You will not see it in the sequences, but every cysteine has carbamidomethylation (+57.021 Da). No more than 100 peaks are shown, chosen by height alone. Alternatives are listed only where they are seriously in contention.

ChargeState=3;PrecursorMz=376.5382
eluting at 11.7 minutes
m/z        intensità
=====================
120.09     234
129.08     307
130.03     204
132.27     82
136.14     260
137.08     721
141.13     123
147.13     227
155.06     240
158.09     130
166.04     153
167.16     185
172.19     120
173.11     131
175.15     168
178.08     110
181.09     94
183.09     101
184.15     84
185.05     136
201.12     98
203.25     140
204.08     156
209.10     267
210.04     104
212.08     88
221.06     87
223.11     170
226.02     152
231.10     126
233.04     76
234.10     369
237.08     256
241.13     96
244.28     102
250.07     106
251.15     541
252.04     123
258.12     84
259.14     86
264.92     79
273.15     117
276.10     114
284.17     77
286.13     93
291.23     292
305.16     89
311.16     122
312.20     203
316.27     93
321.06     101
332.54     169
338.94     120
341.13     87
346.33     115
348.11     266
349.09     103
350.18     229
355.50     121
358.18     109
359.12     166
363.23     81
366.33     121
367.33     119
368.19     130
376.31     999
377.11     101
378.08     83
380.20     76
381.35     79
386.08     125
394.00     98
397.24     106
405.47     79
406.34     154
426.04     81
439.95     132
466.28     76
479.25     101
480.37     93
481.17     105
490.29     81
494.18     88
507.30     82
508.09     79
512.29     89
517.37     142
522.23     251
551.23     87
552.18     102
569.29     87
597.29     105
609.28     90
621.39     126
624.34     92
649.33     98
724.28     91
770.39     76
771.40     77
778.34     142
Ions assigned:
ion	m/z
y1-H2O	137.08
y1	155.06
a2	223.11
b2	251.15
y2	291.23
b3	350.18
y3	406.34
b4	479.25
y5	649.33
y6	778.34
Candidate: LHVENEDK(+8)K(+8)
P(correct): 99%
Modifications: a heavy SILAC label on K8 and a heavy SILAC label on K9 | Monoisotopic mass: 1126.5953 Da | Intensity explained: 18% | Cleavages seen: 6 of 8 | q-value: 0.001 | Source protein: Coatomer subunit delta (ARCN1, P48444) | Species: Homo sapiens | Precursor neutral mass: 1126.593 Da | Order not shown by the fragments: L1-H2, N5-E6

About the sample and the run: The specimen is from Homo sapiens. Recorded for this sample: strain: HEK293 Flp-In T-REx; material: whole cell lysate; medium: SILAC DMEM high glucose with 10% dialyzed FBS; time: 72 h after siRNA transfection; silac mix: TRABD siRNA versus non-targeting siRNA. Protease used: trypsin. Data were collected with HCD fragmentation on Orbitrap Ascend. The fragment scans are low resolution (about ±0.5 m/z).